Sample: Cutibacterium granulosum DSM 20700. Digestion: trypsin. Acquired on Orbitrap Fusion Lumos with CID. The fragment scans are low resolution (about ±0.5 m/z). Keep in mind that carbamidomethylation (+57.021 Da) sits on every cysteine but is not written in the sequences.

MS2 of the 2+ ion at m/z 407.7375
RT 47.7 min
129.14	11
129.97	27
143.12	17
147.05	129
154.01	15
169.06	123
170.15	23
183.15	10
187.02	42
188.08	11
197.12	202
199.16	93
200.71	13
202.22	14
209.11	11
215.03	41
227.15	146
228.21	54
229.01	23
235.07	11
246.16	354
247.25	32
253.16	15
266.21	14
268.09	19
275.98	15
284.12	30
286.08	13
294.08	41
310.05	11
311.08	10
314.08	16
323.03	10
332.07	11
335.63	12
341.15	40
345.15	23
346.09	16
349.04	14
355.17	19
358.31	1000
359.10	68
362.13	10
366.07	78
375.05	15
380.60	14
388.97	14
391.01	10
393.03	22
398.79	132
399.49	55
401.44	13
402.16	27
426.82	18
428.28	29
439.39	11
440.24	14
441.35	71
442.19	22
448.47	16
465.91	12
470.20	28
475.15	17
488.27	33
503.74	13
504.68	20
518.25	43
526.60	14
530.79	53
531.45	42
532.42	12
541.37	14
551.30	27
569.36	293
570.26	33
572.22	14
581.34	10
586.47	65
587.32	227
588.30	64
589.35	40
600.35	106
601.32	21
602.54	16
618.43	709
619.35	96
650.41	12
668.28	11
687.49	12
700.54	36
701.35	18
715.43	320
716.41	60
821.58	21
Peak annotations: 147.05 (y1), 246.16 (y2), 531.45 (y5), 618.43 (y6), 715.43 (y7), 358.31 (y7++), 197.12 (b2), 284.12 (b3), 341.15 (b4), 569.36 (b6), 600.35 (y6-H2O), 551.30 (b6-H2O), 169.06 (a2), 398.79 (prec-H2O++), 532.42 (y5 M+1), 570.26 (b6 M+1), 619.35 (y6 M+1), 716.41 (y7 M+1)
Best match: VPSGVEVK
P(correct): 0.99
Mods: none
Theoretical neutral mass: 813.4596 Da
Precursor error: +1.0 ppm
Intensity explained: 63%
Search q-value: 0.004
Source protein: Large ribosomal subunit protein uL6 (rplF, U1G9S0)
Position in protein: 11-18
Protein's organism: Cutibacterium granulosum
Neutral mass: 813.460 Da
Cleavage: one end was not made by the enzyme